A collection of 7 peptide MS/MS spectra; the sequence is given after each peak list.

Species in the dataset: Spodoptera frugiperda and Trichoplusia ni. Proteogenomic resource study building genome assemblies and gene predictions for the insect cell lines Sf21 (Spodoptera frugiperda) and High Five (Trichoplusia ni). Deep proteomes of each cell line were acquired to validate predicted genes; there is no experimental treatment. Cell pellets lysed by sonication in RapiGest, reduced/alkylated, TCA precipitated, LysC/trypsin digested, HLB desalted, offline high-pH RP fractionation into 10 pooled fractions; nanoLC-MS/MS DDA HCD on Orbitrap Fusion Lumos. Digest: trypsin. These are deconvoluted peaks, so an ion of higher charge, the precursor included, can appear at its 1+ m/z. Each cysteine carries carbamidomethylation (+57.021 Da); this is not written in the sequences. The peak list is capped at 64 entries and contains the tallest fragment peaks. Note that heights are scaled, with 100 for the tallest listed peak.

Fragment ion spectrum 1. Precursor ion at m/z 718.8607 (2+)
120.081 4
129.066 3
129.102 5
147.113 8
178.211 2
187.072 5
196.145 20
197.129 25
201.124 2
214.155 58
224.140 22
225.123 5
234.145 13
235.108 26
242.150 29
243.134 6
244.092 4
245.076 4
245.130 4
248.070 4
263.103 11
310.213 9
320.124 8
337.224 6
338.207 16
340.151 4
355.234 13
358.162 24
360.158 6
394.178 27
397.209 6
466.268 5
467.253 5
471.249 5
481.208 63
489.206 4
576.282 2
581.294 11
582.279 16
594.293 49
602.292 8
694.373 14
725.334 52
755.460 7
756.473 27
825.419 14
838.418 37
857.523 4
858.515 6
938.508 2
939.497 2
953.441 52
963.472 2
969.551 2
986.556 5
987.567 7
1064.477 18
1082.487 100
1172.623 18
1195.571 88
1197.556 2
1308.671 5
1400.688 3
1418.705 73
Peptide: QLIEDLMLSCSK
Est. probability: 99%
Error: +1.2 ppm; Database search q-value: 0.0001; Residues the ladder does not order: Q1-L2
Fragment ions:
y1-H2O	129.102
y1	147.113
int(LS)	201.124
a2	214.155
b2-H2O	224.140
b2-NH3	225.123
y2	234.145
b2	242.150
int(IE)	243.134
int(ED)	245.076
int(LM)	245.130
int(SC)	248.070
b3-H2O	337.224
b3-NH3	338.207
int(IED-H2O)	340.151
b3	355.234
int(IED)	358.162
int(DLM)	360.158
y3	394.178
b4-H2O	466.268
b4-NH3	467.253
int(LIED)	471.249
y4	481.208
int(EDLM)	489.206
y5-H2O	576.282
b5-H2O	581.294
b5-NH3	582.279
y5	594.293
b6-H2O	694.373
y6	725.334
b7-H2O	825.419
y7	838.418
b8-H2O	938.508
y8	953.441
y9-H2O	1064.477
y9	1082.487
y10	1195.571

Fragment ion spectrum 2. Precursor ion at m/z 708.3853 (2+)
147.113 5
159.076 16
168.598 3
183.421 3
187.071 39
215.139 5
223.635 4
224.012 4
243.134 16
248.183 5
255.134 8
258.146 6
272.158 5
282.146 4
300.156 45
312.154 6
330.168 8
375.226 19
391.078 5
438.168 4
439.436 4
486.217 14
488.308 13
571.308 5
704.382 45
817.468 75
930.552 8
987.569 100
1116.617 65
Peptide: DALEGILSEIVEK
Est. probability: 99%
Error: +0.4 ppm; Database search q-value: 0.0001; Residues the ladder does not order: D1-A2, S8-E9, V11-E12
Fragment ions:
y1	147.113
a2	159.076
b2	187.071
int(LE-CO)	215.139
int(LE)	243.134
y2-H2O	258.146
a3	272.158
b3-H2O	282.146
b3	300.156
int(LSE-H2O)	312.154
int(LSE)	330.168
y3	375.226
b5	486.217
y4	488.308
y6	704.382
y7	817.468
y8	930.552
y9	987.569
y10	1116.617

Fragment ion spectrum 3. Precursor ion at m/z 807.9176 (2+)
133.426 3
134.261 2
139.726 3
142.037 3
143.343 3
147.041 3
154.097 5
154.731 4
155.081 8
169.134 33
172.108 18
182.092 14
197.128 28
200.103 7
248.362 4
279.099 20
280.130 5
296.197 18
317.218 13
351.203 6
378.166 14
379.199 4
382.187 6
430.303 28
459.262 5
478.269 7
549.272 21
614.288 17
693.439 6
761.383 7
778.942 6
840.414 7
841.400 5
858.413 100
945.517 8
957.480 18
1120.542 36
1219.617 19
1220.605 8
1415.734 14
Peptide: QAPVVYVPFHGQTTA
Est. probability: 90%
Error: +0.3 ppm; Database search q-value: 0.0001; Protein match: Tetraspanin (LOC113504478, A0A7E5WP87); Residues the ladder does not order: Q1-A2, P3-V4, P8-F9, H10-A15
Fragment ions:
int(PV-CO)	169.134
a2	172.108
b2-H2O	182.092
int(PV)	197.128
b2	200.103
b3-NH3	280.130
int(PVV)	296.197
b4-NH3	379.199
int(PFH)	382.187
int(PVVY)	459.262
b5-NH3	478.269
y6	614.288
y8	858.413
y9	957.480
y10	1120.542
y11	1219.617
y13	1415.734

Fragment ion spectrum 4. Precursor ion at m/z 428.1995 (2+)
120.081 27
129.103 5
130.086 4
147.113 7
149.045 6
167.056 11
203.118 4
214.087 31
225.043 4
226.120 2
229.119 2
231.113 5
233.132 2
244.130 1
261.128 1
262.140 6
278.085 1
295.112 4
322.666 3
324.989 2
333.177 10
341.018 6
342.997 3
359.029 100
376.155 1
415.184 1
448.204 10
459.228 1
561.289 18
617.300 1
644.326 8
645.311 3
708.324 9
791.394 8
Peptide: FM[Oxidation]LDADK
Est. probability: 99%
Error: +0.0 ppm; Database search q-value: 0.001; Residues the ladder does not order: none
Fragment ions:
imm(F)	120.081
y1-H2O	129.103
y1-NH3	130.086
y1	147.113
b2-CH4SO	231.113
y2-H2O	244.130
y2	262.140
b2	295.112
y3	333.177
int(M[Oxidation]LD)	376.155
int(LDAD)	415.184
y4	448.204
b4-CH4SO	459.228
y5	561.289
y6-CH4SO	644.326
y6	708.324

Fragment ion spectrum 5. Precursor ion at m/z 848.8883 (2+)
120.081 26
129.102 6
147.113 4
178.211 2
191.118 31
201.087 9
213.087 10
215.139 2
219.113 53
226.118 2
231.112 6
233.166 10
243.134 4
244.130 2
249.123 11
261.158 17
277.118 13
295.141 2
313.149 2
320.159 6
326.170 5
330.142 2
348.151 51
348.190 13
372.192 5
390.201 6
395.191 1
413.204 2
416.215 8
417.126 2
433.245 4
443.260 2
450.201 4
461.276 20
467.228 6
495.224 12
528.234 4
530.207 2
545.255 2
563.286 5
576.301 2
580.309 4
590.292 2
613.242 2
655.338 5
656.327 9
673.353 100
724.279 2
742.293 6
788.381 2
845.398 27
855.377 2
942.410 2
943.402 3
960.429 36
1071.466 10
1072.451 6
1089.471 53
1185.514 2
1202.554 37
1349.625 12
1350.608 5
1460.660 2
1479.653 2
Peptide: FAEFLEDGDPDLSNK
Est. probability: 99%
Error: -0.4 ppm; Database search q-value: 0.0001; Protein match: Replication factor C subunit 1 (LOC113492940, A0A7E5VDX1); Residues the ladder does not order: F1-A2
Fragment ions:
imm(F)	120.081
y1-H2O	129.102
y1	147.113
a2	191.118
int(AE)	201.087
int(DP)	213.087
int(LE-CO)	215.139
b2	219.113
int(LE)	243.134
y2-NH3	244.130
int(EF-CO)	249.123
y2	261.158
int(EF)	277.118
a3	320.159
int(PDL)	326.170
b3-H2O	330.142
b3	348.151
y3	348.190
int(EFL-H2O)	372.192
int(EFL)	390.201
int(PDLS)	413.204
int(EDGD)	417.126
y4-H2O	443.260
y4	461.276
a4	467.228
b4	495.224
y5	576.301
b5-H2O	590.292
y6-H2O	655.338
y6-NH3	656.327
y6	673.353
y7	788.381
y8	845.398
y9-H2O	942.410
y9-NH3	943.402
y9	960.429
y10-H2O	1071.466
y10-NH3	1072.451
y10	1089.471
y11-NH3	1185.514
y11	1202.554
y12	1349.625
y13-H2O	1460.660

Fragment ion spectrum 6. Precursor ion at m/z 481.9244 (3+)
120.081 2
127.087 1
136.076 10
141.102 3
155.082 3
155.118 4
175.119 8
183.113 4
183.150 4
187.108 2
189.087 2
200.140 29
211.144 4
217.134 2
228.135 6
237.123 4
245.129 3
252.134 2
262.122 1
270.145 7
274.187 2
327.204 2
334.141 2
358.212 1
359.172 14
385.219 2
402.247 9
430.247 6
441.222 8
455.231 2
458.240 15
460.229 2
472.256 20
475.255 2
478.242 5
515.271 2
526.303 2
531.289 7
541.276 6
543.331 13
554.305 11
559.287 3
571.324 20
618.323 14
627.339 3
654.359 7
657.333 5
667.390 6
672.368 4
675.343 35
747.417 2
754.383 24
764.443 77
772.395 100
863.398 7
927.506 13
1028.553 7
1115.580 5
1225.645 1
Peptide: IPFNVTPGSEQVR
Est. probability: 99%
Error: -0.3 ppm; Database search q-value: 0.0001; Protein match: Aconitate hydratase, mitochondrial (LOC113494725, A0A7E5VL02); Residues the ladder does not order: I1-P2
Fragment ions:
imm(F)	120.081
int(PG-CO)	127.087
int(PG)	155.082
y1	175.119
a2	183.150
int(QV-CO)	200.140
b2	211.144
int(PF-CO)	217.134
int(QV)	228.135
int(PF)	245.129
y2	274.187
b3	358.212
int(PFN)	359.172
y3-NH3	385.219
y3	402.247
b4-NH3	455.231
int(PFNV)	458.240
b4	472.256
y9-NH3++	478.242
y4	531.289
a5	543.331
int(PFNVT)	559.287
b5	571.324
y5	618.323
b6-H2O	654.359
y6-H2O	657.333
b6	672.368
y6	675.343
y7-H2O	754.383
y7	772.395

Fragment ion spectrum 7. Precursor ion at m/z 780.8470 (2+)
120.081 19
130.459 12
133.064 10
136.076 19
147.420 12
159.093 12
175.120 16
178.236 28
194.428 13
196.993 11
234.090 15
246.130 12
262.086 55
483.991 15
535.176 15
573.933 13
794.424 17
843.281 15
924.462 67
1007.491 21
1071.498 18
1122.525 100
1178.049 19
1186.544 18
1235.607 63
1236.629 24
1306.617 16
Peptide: TCLDM[Oxidation]MQETFLR
Est. probability: 85%
Error: +0.8 ppm; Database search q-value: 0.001; Protein match: Uncharacterized protein LOC113506349 (LOC113506349, A0A7E5WXH1); Residues the ladder does not order: T1-C2, L3-D4, M6-L11
Fragment ions:
imm(F)	120.081
y1	175.120
a2	234.090
b2	262.086
y7	924.462
y8	1071.498
y9-CH4SO	1122.525
y10-CH4SO	1235.607